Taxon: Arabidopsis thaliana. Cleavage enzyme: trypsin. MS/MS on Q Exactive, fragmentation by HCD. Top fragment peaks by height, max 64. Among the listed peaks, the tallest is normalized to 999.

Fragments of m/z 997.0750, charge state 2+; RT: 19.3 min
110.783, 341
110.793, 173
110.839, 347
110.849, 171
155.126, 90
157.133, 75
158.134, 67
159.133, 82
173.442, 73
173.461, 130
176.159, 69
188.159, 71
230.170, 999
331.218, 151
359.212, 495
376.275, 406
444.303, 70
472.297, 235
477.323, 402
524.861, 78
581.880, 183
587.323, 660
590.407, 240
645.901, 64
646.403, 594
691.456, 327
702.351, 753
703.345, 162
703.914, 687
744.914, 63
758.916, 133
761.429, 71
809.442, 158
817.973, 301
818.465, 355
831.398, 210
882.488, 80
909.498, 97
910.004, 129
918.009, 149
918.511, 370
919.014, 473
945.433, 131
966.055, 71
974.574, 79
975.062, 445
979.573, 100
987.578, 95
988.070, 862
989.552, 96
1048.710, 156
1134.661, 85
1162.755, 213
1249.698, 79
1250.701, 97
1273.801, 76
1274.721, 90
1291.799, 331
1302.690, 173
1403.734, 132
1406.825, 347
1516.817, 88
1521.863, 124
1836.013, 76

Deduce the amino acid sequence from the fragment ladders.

For precursor m/z 997.0750 and charge 2+: neutral mass 1992.135 Da.

y fragments, read from the C-terminus, starting with one water and one proton (19.018):
y1 376.275: +357.257 = K(+229.16)
y2 477.323: +101.048 = T
y3 590.407: +113.084 = L/I
y4 691.456: +101.049 = T
y5 1048.710: +357.254 = K(+229.16)
y6 1162.755: +114.045 = N
y7 1291.799: +129.044 = E
y8 1406.825: +115.026 = D
y9 1521.863: +115.038 = D
Going from the last y ion to the whole peptide (MH+): 471.28 = a gap that fits E + L/I, or N + Q, after taking off the terminal +229.16 (order open)

Reading from the N-terminal end, the b series starts at a proton (1.007):
b1 359.212: +358.205 = E with the terminal +229.16
b2 472.297: +113.085 = L/I
b3 587.323: +115.026 = D
b4 702.351: +115.028 = D
b5 831.398: +129.047 = E
b6 945.433: +114.035 = N
b7 1302.690: +357.257 = K(+229.16)
b8 1403.734: +101.044 = T
b9 1516.817: +113.083 = L/I
Between the last b ion and the whole peptide (MH+ - H2O): 458.32 = a gap that fits K(+229.16) + T (order open)

[TMT6plex]-EIDDENK[TMT6plex]TLTK[TMT6plex], calculated mass 1992.135 Da, is the peptide that was matched. Note that the steps do not separate L from I.

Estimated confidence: 0.99
Annotated peaks: 376.275 [y1], 477.323 [y2], 590.407 [y3], 691.456 [y4], 1048.710 [y5], 524.861 [y5^2], 1162.755 [y6], 581.880 [y6^2], 1291.799 [y7], 646.403 [y7^2], 1406.825 [y8], 703.914 [y8^2], 1521.863 [y9], 761.429 [y9^2], 817.973 [y10^2], 359.212 [b1], 472.297 [b2], 587.323 [b3], 702.351 [b4], 831.398 [b5], 945.433 [b6], 1302.690 [b7], 1403.734 [b8], 1516.817 [b9], 758.916 [b9^2], 809.442 [b10^2], 331.218 [a1], 444.303 [a2], 988.070 [prec-H2O^2], 230.170 [whole tag]